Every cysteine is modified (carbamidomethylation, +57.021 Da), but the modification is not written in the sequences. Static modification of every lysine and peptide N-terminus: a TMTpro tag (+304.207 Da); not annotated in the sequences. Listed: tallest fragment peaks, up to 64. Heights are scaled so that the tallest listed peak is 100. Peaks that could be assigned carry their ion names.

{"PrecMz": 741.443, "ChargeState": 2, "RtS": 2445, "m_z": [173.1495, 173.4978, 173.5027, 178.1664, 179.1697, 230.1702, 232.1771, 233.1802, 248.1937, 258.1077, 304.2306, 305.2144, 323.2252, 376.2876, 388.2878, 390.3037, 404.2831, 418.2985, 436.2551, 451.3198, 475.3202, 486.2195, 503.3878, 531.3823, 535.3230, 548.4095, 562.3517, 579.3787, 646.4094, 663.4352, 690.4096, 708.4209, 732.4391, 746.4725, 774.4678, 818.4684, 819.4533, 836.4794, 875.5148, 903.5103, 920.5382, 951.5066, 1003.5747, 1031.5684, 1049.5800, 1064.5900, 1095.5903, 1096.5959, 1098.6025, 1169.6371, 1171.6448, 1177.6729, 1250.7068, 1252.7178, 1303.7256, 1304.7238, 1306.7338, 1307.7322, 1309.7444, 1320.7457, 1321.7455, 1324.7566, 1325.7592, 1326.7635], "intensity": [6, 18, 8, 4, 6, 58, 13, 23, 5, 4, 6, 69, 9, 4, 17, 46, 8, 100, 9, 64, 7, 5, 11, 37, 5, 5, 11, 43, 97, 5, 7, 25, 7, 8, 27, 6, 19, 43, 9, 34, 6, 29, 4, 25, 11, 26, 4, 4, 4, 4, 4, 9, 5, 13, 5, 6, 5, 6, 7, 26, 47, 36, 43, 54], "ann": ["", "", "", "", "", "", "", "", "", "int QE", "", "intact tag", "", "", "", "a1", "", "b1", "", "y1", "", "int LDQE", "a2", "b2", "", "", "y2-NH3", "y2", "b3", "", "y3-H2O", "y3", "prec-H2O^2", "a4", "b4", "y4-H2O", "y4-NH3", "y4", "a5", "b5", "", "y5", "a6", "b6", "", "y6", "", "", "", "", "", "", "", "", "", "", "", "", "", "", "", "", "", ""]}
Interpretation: LLDQEQK
Probability: 65%
Other contenders: LLDQQEK (prob. 10%)
The order of two neighbouring residues is in doubt.

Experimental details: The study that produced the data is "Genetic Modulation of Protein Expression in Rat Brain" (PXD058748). Source species: Rattus norvegicus. Recorded for this sample: material: whole brain. Protease: trypsin. Instrument: Orbitrap Fusion; fragmentation: HCD.